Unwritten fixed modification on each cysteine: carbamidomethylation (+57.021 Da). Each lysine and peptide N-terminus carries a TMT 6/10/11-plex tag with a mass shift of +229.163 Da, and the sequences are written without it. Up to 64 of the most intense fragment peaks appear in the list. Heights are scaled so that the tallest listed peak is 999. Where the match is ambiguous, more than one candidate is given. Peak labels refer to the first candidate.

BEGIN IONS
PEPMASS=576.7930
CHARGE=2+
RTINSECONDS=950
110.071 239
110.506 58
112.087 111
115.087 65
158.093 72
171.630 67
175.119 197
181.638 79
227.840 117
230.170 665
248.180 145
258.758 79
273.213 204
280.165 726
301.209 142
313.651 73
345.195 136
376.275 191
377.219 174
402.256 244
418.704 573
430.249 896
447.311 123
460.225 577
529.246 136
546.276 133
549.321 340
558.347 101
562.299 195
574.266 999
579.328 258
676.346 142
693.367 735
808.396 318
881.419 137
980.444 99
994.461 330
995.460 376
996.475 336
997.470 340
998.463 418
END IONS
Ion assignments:
mz,ion
112.09,immonium R-NH3
158.09,y1-NH3
175.12,y1
230.17,tag ion
345.20,b1
460.23,b2
546.28,a3
562.30,y5-NH3
574.27,b3
579.33,y5
676.35,y6-NH3
693.37,y6
808.40,y7
881.42,b6
Peptide: DDNPN(-17.03)LPR
Assignment confidence: tentative
Runners-up: none close
Observed mass: 1151.571 Da

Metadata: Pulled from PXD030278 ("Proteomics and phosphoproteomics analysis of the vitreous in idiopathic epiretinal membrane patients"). Sample from Homo sapiens. Protease for the digest: trypsin. Fragmentation: HCD; instrument: Orbitrap Exploris 480.